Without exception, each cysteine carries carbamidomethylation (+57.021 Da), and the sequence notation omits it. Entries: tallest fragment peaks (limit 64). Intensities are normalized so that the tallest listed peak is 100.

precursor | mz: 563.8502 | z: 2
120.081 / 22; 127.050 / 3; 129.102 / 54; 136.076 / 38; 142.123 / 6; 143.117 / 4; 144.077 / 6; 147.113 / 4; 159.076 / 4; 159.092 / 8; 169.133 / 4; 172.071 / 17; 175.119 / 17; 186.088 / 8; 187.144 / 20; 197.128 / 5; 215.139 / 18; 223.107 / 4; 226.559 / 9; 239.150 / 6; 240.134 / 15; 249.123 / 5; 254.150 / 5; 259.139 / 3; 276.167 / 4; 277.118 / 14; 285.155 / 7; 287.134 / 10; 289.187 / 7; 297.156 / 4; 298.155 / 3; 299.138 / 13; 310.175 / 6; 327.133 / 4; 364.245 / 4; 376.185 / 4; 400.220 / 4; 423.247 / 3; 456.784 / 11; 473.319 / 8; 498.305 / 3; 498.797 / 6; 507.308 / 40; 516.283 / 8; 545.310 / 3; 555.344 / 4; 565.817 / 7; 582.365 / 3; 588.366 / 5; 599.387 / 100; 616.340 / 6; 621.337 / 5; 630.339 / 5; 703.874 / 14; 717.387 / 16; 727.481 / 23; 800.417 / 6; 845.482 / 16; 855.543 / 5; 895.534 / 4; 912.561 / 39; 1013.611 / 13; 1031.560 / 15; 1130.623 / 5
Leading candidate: ITGQKPLITR [99%]
Precursor error: -1.0 ppm
Bonds covered: 7 of 9
Fragment annotation:
120.081 / 22 n/a; 127.050 / 3 n/a; 129.102 / 54 n/a; 136.076 / 38 n/a; 142.123 / 6 n/a; 143.117 / 4 n/a; 144.077 / 6 n/a; 147.113 / 4 n/a; 159.076 / 4 internal-TG; 159.092 / 8 n/a; 169.133 / 4 n/a; 172.071 / 17 n/a; 175.119 / 17 y1; 186.088 / 8 internal-GQ; 187.144 / 20 a2; 197.128 / 5 b2-H2O; 215.139 / 18 b2; 223.107 / 4 n/a; 226.559 / 9 n/a; 239.150 / 6 n/a; 240.134 / 15 n/a; 249.123 / 5 n/a; 254.150 / 5 b3-H2O; 259.139 / 3 y2-NH3; 276.167 / 4 y2; 277.118 / 14 n/a; 285.155 / 7 n/a; 287.134 / 10 internal-TGQ; 289.187 / 7 n/a; 297.156 / 4 n/a; 298.155 / 3 n/a; 299.138 / 13 n/a; 310.175 / 6 n/a; 327.133 / 4 n/a; 364.245 / 4 y6^2+; 376.185 / 4 n/a; 400.220 / 4 b4; 423.247 / 3 n/a; 456.784 / 11 y8^2+; 473.319 / 8 n/a; 498.305 / 3 y9-H2O^2+; 498.797 / 6 y9-NH3^2+; 507.308 / 40 y9^2+; 516.283 / 8 n/a; 545.310 / 3 n/a; 555.344 / 4 n/a; 565.817 / 7 n/a; 582.365 / 3 y5-NH3; 588.366 / 5 n/a; 599.387 / 100 y5; 616.340 / 6 n/a; 621.337 / 5 n/a; 630.339 / 5 n/a; 703.874 / 14 n/a; 717.387 / 16 n/a; 727.481 / 23 y6; 800.417 / 6 n/a; 845.482 / 16 n/a; 855.543 / 5 y7; 895.534 / 4 y8-NH3; 912.561 / 39 y8; 1013.611 / 13 y9; 1031.560 / 15 n/a; 1130.623 / 5 n/a

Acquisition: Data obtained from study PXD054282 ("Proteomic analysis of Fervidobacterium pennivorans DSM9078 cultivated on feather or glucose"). Taxonomy: Fervidobacterium pennivorans DSM 9078. Sample conditions: strain: DSM 9078; genome: CP003260. Proteins were cut into peptides with trypsin. Instrument: Orbitrap Exploris 480.